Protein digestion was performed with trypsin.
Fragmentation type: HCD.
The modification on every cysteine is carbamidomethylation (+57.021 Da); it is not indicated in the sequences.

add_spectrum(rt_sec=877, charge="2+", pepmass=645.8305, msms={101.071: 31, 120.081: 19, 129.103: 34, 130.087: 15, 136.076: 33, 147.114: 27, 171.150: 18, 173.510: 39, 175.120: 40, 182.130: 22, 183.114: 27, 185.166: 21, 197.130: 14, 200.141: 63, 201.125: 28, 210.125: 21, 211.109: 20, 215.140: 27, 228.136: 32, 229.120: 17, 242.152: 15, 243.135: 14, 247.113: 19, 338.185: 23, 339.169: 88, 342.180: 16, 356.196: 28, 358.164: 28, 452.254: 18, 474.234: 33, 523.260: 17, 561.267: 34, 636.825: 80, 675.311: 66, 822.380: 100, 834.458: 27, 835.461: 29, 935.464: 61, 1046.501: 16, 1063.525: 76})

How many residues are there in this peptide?
Length: 11 residues.

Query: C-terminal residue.
Arginine, i.e. R.

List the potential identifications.
QVQLFNSPSDR (very strong, 99%)

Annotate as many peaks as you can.
101.07 a1, 120.08 F immonium, 175.12 y1, 200.14 a2, 210.13 b2-H2O, 211.11 b2-NH3, 228.14 b2, 242.15 internal QL, 338.19 b3-H2O, 339.17 b3-NH3, 356.20 b3, 452.25 b4-NH3, 474.23 y4, 523.26 y9-H2O 2+, 561.27 y5, 636.83 parent-H2O 2+, 675.31 y6, 822.38 y7, 935.46 y8, 1046.50 y9-NH3, 1063.53 y9

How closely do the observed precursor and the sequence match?
The calculated m/z equals 645.8255; accordingly, the error equals +7.8 ppm.

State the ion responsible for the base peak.
The identity of the m/z 822.380 peak is y7: the last 7 residues (FNSPSDR), charge 1+.

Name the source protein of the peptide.
Glycogen [starch] synthase isoform 2 (GSY2, P27472), residues 461 to 471.

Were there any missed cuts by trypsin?
No, none.